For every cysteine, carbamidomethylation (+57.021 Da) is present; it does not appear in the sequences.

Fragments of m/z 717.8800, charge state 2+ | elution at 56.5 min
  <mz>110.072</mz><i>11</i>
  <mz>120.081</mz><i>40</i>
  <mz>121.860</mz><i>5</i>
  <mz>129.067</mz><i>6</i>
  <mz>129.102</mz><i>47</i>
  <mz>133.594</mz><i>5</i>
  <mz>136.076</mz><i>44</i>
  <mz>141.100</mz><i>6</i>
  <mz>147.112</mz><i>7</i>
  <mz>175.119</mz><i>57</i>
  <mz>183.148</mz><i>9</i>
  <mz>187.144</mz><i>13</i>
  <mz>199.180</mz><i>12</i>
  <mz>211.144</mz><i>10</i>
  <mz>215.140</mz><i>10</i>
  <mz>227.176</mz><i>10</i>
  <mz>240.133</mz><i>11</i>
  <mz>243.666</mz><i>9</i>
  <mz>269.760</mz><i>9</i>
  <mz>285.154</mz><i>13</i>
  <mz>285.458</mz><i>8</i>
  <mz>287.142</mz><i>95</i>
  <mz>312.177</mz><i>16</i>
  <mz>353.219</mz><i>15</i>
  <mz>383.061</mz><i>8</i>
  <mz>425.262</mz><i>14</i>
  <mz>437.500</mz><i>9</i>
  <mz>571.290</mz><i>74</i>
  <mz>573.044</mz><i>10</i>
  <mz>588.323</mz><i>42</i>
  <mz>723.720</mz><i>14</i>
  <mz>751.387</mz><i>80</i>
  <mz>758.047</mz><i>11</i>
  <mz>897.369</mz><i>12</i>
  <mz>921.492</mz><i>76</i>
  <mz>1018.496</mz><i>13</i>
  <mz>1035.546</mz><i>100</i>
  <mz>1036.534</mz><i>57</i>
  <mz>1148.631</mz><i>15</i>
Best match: [+42.0106]-MLLNGLYYIHR (0.99)
Modified residues: acetylation on the N-terminus
Calculated mass: 1433.7489 Da
Precursor mass error: -2.4 ppm
Bond coverage: 8 of 10
Fragment ions:
110.072: imm H
136.076: imm Y
175.119: y1
199.180: internal-LL-CO
227.176: internal-LL
285.154: internal-LNG
287.142: b2
312.177: y2
425.262: y3
571.290: b5
588.323: y4
751.387: y5
921.492: y7

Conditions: Species of origin: Homo sapiens. Method used for fragmentation: HCD.